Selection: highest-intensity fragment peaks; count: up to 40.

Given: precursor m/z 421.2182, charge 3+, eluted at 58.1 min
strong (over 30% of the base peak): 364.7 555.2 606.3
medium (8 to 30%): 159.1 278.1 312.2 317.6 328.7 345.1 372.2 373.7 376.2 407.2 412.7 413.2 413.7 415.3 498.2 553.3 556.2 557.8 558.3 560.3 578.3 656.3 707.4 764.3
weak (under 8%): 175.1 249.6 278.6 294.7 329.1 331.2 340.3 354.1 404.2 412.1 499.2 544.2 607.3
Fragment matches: y1 at 175.1, y2 at 312.2, y3 at 498.2, y3++ at 249.6, y4 at 555.2, y4++ at 278.1, y5 at 656.3, y5++ at 328.7, b2 at 606.3, b3 at 707.4, b3++ at 354.1, b4 at 764.3, b6++ at 544.2, y6-H2O++ at 412.7, b4-H2O++ at 373.7, a2 at 578.3, precursor-H2O+++ at 415.3, immonium W at 159.1, y3 13C at 499.2, y4 13C at 556.2, b2 13C at 607.3
Interpretation: (+304.21)-DWTGWHR (high)
Formula: C52[13C]7H81N15[15N]2O14; Calculated monoisotopic mass: 1260.6324 Da; Precursor mass error: +0.3 ppm; Bonds covered: 5 of 6; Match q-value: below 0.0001; Protein: Ferrous iron transport periplasmic protein EfeO, contains peptidase-M75 domain and (Frequently) cupredoxin-like domain (KY5_2273, A0A291Q6D4); Protein positions: 222-228

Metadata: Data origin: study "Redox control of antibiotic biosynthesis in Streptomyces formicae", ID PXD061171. This one is from Streptomyces formicae. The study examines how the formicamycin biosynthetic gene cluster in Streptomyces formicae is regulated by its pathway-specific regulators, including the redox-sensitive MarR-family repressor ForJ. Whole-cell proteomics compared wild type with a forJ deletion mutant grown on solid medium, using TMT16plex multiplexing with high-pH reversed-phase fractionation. Conditions of this sample: material: whole-cell biomass; medium: SFM agar; time: 5 days growth. Proteins were proteolysed with trypsin. Mass spectrometer Orbitrap Eclipse, fragmentation CID. Fragment m/z values are accurate only to about 0.5.